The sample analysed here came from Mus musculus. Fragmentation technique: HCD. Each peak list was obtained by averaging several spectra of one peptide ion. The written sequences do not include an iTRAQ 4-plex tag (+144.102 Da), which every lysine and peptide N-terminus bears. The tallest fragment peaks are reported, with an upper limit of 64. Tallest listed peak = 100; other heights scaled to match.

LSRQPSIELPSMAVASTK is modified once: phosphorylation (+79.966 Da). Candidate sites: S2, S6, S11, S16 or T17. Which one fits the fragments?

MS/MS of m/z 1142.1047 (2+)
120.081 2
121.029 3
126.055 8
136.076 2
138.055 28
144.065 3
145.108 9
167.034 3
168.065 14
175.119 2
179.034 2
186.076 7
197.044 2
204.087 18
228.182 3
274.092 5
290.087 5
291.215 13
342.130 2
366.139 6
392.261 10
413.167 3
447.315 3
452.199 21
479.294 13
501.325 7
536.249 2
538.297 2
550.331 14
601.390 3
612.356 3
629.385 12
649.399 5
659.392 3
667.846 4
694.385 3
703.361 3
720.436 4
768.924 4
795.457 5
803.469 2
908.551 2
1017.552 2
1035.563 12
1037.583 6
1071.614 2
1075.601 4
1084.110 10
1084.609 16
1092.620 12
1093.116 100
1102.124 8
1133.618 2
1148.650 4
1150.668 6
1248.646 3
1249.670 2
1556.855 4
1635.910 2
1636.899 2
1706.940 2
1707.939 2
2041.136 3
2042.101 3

Compatible with b(3) at 501.325 and b(4) at 629.385: S6. Not compatible: S2. Fits S6, not S11: y(9) at 1035.563, y(10) at 1148.650 and b(9) at 1248.646. Placement on S6 fits y(3) at 479.294, y(4) at 550.331 and y(9) at 1035.563; placement on S16 does not. S6 is the modified position, so the peptide reads LSRQPS[Phospho]IELPSMAVASTK.

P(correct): 99%
Annotation:
* 1093.116 = p-98^2+
* 550.331 = y(4)
* 291.215 = y(1)
* 479.294 = y(3)
* 1035.563 = y(9)
* 629.385 = b(4)
* 392.261 = y(2)
* 145.108 = intact tag
* 501.325 = b(3)
* 1037.583 = b(8)-98
* 1150.668 = b(9)-98
* 795.457 = b(6)-98
* 649.399 = y(5)
* 1556.855 = y(14)-98
* 720.436 = y(6)
* 768.924 = b(13)-98^2+
* 1148.650 = y(10)
* 1248.646 = b(9)
* 601.390 = a(4)
* 612.356 = b(4)-17
* 1707.939 = b(15)-98 13C
* 1636.899 = b(14)-98 13C
* 1706.940 = b(15)-98
* 1635.910 = b(14)-98
* 1017.552 = y(9)-18
* 1249.670 = b(9) 13C